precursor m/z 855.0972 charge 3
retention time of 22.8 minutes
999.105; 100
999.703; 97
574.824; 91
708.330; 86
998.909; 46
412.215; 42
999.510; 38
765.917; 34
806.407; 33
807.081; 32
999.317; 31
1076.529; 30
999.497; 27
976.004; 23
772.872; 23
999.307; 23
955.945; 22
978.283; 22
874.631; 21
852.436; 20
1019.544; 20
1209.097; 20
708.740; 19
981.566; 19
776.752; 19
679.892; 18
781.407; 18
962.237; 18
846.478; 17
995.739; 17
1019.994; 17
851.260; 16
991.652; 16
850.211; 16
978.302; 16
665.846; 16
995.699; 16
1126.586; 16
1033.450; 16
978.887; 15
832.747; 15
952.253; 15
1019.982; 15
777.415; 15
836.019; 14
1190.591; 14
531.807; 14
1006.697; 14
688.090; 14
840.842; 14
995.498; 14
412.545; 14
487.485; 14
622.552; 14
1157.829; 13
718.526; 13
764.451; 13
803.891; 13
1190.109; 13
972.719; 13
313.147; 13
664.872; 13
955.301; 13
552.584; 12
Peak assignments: y7 at 1033.45 | y11++ at 708.33 | y15++ at 955.95 | y16++ +K at 1019.99 | y17++ +I at 1076.53 | y19++ +QV at 1190.11 | b3 +SPQ at 313.15 | b4 +V at 412.22 | b10++ at 574.82 | b12++ +PL at 679.89 | b14++ +GD at 765.92 | b20++ at 1209.10
Peptide candidates:
* SPQVIKETHKPLGDWRYSYMQ [0.90]
Chemical formula: C116H175N31O33S
Cleavages seen: 9 of 20
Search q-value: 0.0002
Protein match: Delta-1-pyrroline-5-carboxylate dehydrogenase, mitochondrial (Aldh4a1, Q8CHT0)
Position in protein: 542-562
Species: Mus musculus
Observed mass: 2562.270 Da
Residues whose order the peaks leave open: S1-P2, E7-K10, P11-L12, G13-D14, W15-M20

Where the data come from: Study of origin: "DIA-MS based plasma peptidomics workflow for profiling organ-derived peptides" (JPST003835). The sample was sourced from Mus musculus. The sample: material: kidney; extract: endogenous peptide extract. Note that the peptides were measured with no protease digestion. MS used: timsTOF HT.